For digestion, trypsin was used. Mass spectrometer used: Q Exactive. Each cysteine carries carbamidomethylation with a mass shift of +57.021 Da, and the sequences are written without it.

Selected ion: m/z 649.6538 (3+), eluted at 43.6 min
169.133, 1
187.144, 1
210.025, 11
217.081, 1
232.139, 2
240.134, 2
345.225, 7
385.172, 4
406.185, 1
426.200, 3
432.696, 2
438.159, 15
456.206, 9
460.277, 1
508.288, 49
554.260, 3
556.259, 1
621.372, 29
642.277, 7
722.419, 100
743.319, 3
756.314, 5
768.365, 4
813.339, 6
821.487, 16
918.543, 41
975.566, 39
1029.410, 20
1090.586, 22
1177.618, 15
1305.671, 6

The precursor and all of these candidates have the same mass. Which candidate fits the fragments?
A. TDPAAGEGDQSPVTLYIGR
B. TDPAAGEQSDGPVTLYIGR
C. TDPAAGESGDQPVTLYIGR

B = TDPAAGEQSDGPVTLYIGR. b and y ions matched in the spectrum: 13 for A, 16 for B and 13 for C.

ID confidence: almost certain
Marked peaks: 232.139 [y2], 345.225 [y3], 508.288 [y4], 621.372 [y5], 722.419 [y6], 821.487 [y7], 918.543 [y8], 975.566 [y9], 1090.586 [y10], 1177.618 [y11], 1305.671 [y12], 217.081 [b2], 385.172 [b4], 456.206 [b5], 642.277 [b7], 1029.410 [b11], 240.134 [internal PAA], 426.200 [internal PAAGE], 554.260 [internal PAAGEQ]